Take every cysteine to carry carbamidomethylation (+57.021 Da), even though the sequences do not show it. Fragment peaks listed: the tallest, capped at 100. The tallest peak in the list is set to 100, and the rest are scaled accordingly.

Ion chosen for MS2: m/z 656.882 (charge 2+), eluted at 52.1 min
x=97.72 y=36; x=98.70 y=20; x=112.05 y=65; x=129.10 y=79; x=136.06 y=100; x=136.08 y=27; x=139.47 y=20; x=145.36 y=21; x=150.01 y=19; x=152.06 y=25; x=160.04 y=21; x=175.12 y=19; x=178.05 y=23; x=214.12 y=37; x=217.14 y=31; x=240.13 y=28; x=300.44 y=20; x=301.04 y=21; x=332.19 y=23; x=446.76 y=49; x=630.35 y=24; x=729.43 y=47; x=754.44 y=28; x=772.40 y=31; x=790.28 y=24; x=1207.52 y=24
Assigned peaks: y1-H2O at 129.10; b2 at 214.12; y3 at 332.19; y6 at 630.35; y7 at 729.43; b7 at 754.44
First choice: VNEKIVAVQQGK, good, 90%
Mods: none | Formula: C57H101N17O18 | Explained intensity: 28% | Bonds covered: 5 of 11 | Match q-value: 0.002 | Order not fixed by the main ion series: V1-N2, E3-I5, V8-Q9, Q10-K12

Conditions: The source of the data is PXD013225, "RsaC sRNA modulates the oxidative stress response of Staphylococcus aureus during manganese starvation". The origin of the sample is Staphylococcus aureus. The sample: material: cytoplasmic proteins; method: label-free nanoLC-MS/MS. Peptides were generated by digestion with trypsin.